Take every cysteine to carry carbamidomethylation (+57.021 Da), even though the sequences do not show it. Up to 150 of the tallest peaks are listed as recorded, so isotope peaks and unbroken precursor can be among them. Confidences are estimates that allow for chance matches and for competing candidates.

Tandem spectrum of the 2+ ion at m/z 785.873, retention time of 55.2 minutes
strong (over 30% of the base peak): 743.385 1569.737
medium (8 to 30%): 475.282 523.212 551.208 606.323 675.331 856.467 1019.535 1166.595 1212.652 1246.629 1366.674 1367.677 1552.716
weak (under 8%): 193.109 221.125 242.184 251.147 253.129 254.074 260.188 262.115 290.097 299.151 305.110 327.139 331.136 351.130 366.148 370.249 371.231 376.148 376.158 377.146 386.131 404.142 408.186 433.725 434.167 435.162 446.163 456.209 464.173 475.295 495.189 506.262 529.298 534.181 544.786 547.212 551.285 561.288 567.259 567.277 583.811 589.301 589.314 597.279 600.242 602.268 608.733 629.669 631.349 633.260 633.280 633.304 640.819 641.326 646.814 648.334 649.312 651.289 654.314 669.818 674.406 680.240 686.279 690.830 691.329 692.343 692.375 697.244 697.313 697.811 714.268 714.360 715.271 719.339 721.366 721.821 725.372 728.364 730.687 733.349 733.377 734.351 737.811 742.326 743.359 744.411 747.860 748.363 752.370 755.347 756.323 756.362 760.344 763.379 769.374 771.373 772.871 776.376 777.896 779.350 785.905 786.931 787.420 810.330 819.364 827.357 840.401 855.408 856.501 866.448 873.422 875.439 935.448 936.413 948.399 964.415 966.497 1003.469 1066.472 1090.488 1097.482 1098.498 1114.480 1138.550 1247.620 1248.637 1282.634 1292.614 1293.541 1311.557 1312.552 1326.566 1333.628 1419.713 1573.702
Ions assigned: 475.282 (y4); 606.323 (y5); 743.385 (y6); 856.467 (y7); 1019.535 (y8); 1166.595 (y9); 583.811 (y9++); 640.819 (y10++); 290.097 (b3); 404.142 (b4); 551.208 (b5); 714.268 (b6); 827.357 (b7); 964.415 (b8); 242.184 (y2-H2O); 371.231 (y3-NH3); 589.301 (y5-NH3); 725.372 (y6-H2O); 675.331 (y11-H2O++); 719.339 (y12-NH3++); 386.131 (b4-H2O); 534.181 (b5-NH3); 697.244 (b6-NH3); 810.330 (b7-NH3); 1293.541 (b11-NH3); 376.148 (a4); 523.212 (a5); 686.279 (a6); 936.413 (a8); 776.376 (parent-H2O++); 1569.737 (parent); 641.326 (y10++ isotope); 715.271 (b6 isotope)
Match: DSSNFYLHMSQLK with an M+1 precursor
P(correct): 90%
Not ruled out: nothing close
Mods: none | Formula: C69H104N18O22S | Matched intensity: 51% | Bonds covered: 7 of 12 | Observed mass: 1569.731 Da (M+1 peak) | Stretches of unproven order: D1-S3, S10-K13

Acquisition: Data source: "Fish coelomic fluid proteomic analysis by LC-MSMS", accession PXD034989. The protein sample was treated with trypsin for digestion. Instrument used: timsTOF Pro.